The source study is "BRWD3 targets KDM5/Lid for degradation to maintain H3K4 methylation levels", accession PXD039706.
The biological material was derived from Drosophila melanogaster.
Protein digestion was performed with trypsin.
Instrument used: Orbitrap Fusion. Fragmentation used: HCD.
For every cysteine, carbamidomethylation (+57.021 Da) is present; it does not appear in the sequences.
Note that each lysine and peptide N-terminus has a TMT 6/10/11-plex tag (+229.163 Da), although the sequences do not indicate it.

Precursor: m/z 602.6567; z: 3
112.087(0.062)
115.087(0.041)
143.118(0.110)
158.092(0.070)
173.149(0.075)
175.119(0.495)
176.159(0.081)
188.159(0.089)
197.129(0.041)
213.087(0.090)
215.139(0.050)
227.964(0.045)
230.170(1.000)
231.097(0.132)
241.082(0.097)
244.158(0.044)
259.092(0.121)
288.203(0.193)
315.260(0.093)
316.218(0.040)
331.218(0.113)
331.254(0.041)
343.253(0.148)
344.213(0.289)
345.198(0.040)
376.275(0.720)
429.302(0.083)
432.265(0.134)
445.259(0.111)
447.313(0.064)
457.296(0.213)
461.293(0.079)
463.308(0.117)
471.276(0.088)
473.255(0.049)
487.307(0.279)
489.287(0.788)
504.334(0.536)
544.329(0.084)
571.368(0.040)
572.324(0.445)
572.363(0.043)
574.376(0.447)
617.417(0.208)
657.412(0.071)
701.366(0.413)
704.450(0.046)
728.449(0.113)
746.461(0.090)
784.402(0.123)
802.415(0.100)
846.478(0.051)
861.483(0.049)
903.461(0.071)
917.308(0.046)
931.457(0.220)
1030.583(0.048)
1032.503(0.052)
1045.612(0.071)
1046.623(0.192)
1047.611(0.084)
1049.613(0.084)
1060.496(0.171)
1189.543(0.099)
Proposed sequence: NLDETEEELQK
Certainty: 99%
Mods: only the fixed ones
Chemical formula: C71[13C]8H130N16[15N]2O29
Theoretical neutral mass: 1804.9460 Da
Precursor error: +1.2 ppm
Matched intensity: 57%
Bond coverage: 10 of 10
Measured neutral mass: 1804.948 Da
Order taken from the database: none
Assignments: internal ET-H2O 213.087, intact tag 230.170, internal ET 231.097, internal EE-H2O 241.082, y2-NH3^2+ 244.158, internal EE 259.092, a1 316.218, b1 344.213, y1 376.275, a2 429.302, b2 457.296, y2-NH3 487.307, y2 504.334, a3 544.329, b3 572.324, y3 617.417, b4 701.366, y4-H2O 728.449, y4 746.461, b5-H2O 784.402, b5 802.415, a6 903.461, b6 931.457, a7 1032.503, b7 1060.496, b8 1189.543